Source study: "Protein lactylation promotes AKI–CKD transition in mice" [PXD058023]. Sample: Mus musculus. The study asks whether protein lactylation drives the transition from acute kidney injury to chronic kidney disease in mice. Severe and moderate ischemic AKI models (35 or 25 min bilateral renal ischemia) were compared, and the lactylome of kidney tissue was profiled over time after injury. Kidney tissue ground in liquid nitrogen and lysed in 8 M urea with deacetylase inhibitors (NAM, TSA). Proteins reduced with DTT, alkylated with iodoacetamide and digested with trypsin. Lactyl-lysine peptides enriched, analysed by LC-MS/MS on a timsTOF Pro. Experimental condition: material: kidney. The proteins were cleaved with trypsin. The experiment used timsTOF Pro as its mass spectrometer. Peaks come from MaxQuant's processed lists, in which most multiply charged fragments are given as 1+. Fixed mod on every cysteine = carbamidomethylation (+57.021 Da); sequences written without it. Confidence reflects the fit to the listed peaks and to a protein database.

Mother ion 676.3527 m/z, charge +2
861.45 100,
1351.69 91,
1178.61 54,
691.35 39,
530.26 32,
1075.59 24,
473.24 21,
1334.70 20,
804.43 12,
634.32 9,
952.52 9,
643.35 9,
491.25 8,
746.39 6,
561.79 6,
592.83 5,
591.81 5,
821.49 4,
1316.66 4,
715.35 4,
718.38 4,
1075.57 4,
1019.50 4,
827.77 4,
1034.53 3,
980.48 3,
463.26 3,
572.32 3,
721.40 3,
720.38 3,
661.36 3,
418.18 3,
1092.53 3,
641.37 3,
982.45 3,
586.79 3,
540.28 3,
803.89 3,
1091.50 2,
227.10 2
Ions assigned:
y5	634.32
y6	691.35
y7	804.43
y8	861.45
y9	1075.59
b3	491.25
b5	661.36
b6	718.38
b3-18	473.24
b4-18	530.26
b5-18	643.35
a3	463.26
p	1351.69
Hits:
#1 EFK(+86.04)GLGDCLVK [90%]
PTMs: hydroxyisobutyrylation on K3
Formula: C60H98N14O19S
Explained intensity: 68%
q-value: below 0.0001
From protein: ADP/ATP translocase 2 (Slc25a5, P51881)
Residues: 153-163
Protein's organism: Mus musculus
Neutral mass: 1350.691 Da
Order not fixed by the main ion series: E1-F2, D7-K11